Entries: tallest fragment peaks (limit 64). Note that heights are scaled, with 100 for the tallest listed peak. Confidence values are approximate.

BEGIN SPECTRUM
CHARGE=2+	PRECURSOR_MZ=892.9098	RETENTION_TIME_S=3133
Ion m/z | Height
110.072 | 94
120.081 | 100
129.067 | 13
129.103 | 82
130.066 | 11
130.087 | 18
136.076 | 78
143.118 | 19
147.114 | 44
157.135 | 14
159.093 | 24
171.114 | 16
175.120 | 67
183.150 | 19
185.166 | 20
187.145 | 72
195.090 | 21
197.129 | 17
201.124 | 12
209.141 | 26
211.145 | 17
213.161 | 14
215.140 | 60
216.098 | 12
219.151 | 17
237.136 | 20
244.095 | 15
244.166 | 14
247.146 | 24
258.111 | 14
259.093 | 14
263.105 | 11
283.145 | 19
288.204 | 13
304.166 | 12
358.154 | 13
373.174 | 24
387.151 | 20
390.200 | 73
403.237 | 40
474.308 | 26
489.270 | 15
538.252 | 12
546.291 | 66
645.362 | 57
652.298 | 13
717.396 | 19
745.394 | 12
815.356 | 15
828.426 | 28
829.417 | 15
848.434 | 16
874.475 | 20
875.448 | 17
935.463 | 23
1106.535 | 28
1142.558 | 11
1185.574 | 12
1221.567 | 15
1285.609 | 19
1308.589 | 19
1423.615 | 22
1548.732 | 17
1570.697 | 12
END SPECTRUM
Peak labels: 120.081: imm(F), 175.120: y1, 187.145: a2, 197.129: b2-H2O, 215.140: b2, 288.204: y2, 474.308: y4, 717.396: y6, 848.434: y7, 935.463: y8, 1106.535: y10, 1221.567: y11, 1308.589: y12, 1423.615: y13, 1570.697: y14
Possible peptides:
  TLFDSDGNSMNESVLR (confident)
Formula: C73H117N21O29S | Calculated mass: 1783.8047 Da | Error: +0.2 ppm | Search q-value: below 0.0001 | Observed mass: 1783.805 Da

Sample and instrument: The sample was digested using trypsin. Precursor fragmentation: HCD.